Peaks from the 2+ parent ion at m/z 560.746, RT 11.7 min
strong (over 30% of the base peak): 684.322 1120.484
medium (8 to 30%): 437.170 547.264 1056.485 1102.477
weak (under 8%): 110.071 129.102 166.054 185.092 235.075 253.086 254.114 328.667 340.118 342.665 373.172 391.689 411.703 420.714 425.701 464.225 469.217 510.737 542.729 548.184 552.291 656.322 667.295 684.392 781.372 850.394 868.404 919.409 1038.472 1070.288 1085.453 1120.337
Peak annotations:
mz,ion
110.071,imm H
166.054,y1
235.075,y2-H2O
253.086,y2
340.118,y3
342.665,b5++
373.172,y4-CH4SO
425.701,b7-H2O++
437.170,y4
469.217,b8-H2O++
547.264,b4
667.295,b5-NH3
684.322,b5
781.372,b6
850.394,b7-H2O
868.404,b7
1120.484,precursor
ID: FRQDHPSSM[Oxidation] - 0.99
Elemental formula: C46H69N15O16S
Theoretical neutral mass: 1119.4767 Da
Matched intensity: 71%
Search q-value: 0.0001
Order not fixed by the main ion series: F1-D4

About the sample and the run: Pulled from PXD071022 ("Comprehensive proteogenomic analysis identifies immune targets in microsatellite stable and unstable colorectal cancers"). Species: Homo sapiens. Experimental condition: material: primary tumor tissue (colon); clinical group: colorectal adenocarcinoma; extract: HLA class I peptides (W6/32 immunoprecipitation). Digestion enzyme: none used. Analysis was carried out on Orbitrap Ascend.